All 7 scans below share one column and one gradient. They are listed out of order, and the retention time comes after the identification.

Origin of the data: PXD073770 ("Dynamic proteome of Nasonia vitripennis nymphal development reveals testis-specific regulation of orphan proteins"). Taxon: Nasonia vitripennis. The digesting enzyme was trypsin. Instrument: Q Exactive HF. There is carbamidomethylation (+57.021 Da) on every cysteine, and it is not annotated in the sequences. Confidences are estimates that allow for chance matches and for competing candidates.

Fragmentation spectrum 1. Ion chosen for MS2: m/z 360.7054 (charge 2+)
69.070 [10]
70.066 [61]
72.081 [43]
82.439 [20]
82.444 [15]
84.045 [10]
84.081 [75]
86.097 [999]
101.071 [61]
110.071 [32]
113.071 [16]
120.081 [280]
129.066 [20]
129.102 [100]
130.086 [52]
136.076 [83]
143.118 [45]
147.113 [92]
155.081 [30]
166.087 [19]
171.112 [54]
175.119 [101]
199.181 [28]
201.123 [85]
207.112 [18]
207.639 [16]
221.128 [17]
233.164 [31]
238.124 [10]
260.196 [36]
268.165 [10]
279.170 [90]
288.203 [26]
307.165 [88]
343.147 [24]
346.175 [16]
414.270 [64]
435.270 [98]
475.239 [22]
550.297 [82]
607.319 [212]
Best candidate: IGFANAK 85%
Peak assignments: K-NH3 immonium 84.08; L/I immonium 86.10; F immonium 120.08; y1-H2O 129.10; y1-NH3 130.09; a2 143.12; y1 147.11; b2 171.11; y2-NH3 201.12; y5 550.30; y6 607.32
tR = 48.6 min

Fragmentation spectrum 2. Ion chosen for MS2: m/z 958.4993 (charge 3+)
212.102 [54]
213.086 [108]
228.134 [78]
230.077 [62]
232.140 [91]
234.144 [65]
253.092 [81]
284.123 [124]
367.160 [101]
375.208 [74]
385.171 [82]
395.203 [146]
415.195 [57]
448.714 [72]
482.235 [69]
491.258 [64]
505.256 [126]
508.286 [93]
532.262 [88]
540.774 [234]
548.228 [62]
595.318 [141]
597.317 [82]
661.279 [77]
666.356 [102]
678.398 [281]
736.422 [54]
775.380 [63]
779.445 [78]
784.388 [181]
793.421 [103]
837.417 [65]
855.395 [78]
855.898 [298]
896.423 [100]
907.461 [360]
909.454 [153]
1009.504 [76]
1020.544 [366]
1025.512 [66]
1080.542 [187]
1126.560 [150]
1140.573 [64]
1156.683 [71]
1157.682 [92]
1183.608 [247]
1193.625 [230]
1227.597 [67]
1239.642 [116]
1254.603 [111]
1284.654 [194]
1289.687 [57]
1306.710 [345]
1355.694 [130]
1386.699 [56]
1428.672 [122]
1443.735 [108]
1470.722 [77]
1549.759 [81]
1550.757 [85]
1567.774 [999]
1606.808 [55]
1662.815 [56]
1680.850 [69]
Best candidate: NDGKPQQQIALLPDATYINDGLIYGR 99%
Peak assignments: internal PD 213.09; internal IN 228.13; b2 230.08; y2 232.14; internal PDA 284.12; internal PDAT 385.17; y3 395.20; b4 415.20; b8²⁺ 448.71; internal PQQQ 482.24; y4-NH3 491.26; b9²⁺ 505.26; y4 508.29; b10-NH3²⁺ 532.26; b10²⁺ 540.77; internal PQQQI 595.32; b11²⁺ 597.32; internal PQQQIA 666.36; y6 678.40; y14-H2O²⁺ 775.38; y14²⁺ 784.39; y7 793.42; b8 896.42; y8 907.46; b9 1009.50; y9 1020.54; b10 1080.54; y10 1183.61; b11 1193.63; y11 1284.65; b12-NH3 1289.69; b12 1306.71; y12 1355.69; y13 1470.72; y14-H2O 1549.76; y14-NH3 1550.76; y14 1567.77; y15 1680.85
Probably mixed in: VPNYGFITFEDTTVVSK/2 at m/z 958.99, with y2 234.14; y9 1025.51; y10 1126.56; y11 1239.64; y13 1443.74
tR = 80.9 min

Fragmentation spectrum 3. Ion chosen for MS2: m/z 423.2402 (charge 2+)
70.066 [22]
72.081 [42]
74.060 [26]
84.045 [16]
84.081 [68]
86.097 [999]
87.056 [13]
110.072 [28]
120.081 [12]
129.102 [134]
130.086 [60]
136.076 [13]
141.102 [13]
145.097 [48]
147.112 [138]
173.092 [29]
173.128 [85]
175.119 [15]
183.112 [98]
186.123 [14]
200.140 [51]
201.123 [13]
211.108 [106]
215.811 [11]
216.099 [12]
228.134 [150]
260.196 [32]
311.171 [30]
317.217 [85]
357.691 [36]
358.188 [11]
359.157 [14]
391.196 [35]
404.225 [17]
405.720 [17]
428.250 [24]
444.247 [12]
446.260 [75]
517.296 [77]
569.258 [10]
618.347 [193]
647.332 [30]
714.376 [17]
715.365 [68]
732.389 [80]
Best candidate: LNTAEGIK 99%
Peak assignments: T immonium 74.06; E-H2O immonium 84.05; K-NH3 immonium 84.08; L/I immonium 86.10; N immonium 87.06; y1-H2O 129.10; y1-NH3 130.09; internal TA-CO 145.10; y1 147.11; internal TA 173.09; a2 200.14; b2-NH3 211.11; internal NT 216.10; b2 228.13; y2 260.20; b3-H2O 311.17; y3 317.22; y7-H2O²⁺ 357.69; y7-NH3²⁺ 358.19; internal TAEG 359.16; y4-H2O 428.25; y4 446.26; y5 517.30; b6-NH3 569.26; y6 618.35; y7-H2O 714.38; y7-NH3 715.37; y7 732.39
tR = 20.0 min

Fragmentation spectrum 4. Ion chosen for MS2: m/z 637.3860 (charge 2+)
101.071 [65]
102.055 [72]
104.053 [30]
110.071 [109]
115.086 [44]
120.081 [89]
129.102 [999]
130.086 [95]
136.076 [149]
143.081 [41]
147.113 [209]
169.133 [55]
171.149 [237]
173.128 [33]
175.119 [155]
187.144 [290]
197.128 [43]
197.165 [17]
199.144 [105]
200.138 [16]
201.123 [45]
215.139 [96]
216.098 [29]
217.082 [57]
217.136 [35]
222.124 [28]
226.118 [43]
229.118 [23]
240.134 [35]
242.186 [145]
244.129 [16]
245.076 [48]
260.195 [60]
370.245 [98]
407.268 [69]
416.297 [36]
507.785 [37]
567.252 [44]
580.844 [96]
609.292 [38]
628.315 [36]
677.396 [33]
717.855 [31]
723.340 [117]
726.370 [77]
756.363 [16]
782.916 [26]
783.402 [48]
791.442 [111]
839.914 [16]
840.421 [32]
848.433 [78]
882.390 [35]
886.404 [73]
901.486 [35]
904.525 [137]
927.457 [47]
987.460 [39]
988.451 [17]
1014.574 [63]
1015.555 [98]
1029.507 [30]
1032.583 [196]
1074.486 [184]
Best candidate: LKQINNGVFIK 99%
Peak assignments: Q immonium 101.07; F immonium 120.08; y1-H2O 129.10; y1-NH3 130.09; y1 147.11; b2 242.19; y2 260.20; b3 370.25; y3 407.27; b9²⁺ 507.79; y10²⁺ 580.84; y6 677.40; y7 791.44; y8 904.53; b9 1014.57; y9-NH3 1015.56; y9 1032.58
tR = 37.3 min

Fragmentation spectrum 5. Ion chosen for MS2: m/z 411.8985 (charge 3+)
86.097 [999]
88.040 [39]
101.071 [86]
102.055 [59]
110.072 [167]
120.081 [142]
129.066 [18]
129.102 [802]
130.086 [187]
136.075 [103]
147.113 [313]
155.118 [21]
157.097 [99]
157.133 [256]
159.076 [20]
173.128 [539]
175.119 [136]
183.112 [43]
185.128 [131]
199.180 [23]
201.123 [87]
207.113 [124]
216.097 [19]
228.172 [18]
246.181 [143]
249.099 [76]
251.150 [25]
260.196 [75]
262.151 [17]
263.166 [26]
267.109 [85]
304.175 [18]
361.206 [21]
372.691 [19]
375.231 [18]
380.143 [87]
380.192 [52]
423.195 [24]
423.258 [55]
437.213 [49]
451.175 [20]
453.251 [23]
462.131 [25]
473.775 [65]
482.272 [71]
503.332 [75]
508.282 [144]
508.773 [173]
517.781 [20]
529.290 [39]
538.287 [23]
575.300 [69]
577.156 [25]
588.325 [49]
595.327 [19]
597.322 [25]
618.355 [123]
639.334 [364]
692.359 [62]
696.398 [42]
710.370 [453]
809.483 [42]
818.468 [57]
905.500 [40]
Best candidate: TVQSSIDSLRK 99%
Peak assignments: L/I immonium 86.10; D immonium 88.04; Q immonium 101.07; y1-H2O 129.10; y1-NH3 130.09; y1 147.11; a2 173.13; b2-H2O 183.11; b2 201.12; y8²⁺ 453.25; y4 503.33; y9-H2O²⁺ 508.28; y9-NH3²⁺ 508.77; y5 618.36; y7 818.47; y8 905.50
tR = 30.1 min

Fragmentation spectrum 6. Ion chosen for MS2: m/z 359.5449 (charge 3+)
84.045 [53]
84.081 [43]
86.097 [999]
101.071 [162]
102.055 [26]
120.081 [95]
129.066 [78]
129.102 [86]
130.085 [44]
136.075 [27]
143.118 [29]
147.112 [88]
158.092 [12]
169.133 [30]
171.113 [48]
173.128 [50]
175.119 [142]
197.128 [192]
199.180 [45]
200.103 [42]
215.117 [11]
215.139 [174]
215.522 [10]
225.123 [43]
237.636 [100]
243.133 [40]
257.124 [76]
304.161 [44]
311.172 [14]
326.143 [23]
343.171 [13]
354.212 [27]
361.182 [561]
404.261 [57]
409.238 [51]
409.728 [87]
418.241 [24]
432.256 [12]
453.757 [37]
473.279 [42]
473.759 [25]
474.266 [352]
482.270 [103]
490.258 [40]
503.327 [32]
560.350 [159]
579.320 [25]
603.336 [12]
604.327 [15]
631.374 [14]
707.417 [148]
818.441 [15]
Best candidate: LGAQFGVTRK 99%
Peak assignments: Q-NH3 immonium 84.05; K-NH3 immonium 84.08; L/I immonium 86.10; Q immonium 101.07; F immonium 120.08; internal GA 129.07; y1-H2O 129.10; y1-NH3 130.09; a2 143.12; y1 147.11; b2 171.11; internal AQ 200.10; internal GAQ 257.12; y6²⁺ 354.21; y3 404.26; y7-H2O²⁺ 409.24; y7-NH3²⁺ 409.73; y7²⁺ 418.24; y8²⁺ 453.76; y9-NH3²⁺ 473.76; y9²⁺ 482.27; y4 503.33; y5 560.35; y6 707.42; y7-NH3 818.44
tR = 26.1 min

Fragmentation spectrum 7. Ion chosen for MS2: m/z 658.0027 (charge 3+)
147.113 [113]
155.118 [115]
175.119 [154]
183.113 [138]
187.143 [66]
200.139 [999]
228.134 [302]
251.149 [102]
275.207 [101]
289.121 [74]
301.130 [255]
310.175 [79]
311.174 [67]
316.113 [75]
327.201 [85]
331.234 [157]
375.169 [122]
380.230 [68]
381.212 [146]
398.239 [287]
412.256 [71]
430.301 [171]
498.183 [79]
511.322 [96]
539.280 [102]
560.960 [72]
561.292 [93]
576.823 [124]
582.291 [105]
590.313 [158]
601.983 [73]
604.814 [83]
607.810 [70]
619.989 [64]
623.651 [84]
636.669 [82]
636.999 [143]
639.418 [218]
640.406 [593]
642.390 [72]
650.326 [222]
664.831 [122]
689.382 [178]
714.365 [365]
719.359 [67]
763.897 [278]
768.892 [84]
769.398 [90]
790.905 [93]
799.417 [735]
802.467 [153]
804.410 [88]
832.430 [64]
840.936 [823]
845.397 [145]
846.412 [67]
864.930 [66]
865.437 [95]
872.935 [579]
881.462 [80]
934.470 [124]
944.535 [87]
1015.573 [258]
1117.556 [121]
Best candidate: NIM(ox)AVVNHHREHLTER 99%
Peak assignments: y1 175.12; a2 200.14; b2 228.13; b3 375.17; y8²⁺ 539.28; y14³⁺ 582.29; y9²⁺ 607.81; y15³⁺ 619.99; parent-CH4SO³⁺ 636.67; parent-CH4SO³⁺+i 637.00; b11-H2O²⁺ 650.33; y10²⁺ 664.83; y11²⁺ 714.37; y12²⁺ 763.90; y13-NH3²⁺ 790.91; y13²⁺ 799.42; y14-CH4SO²⁺ 840.94; y14²⁺ 872.94
tR = 21.2 min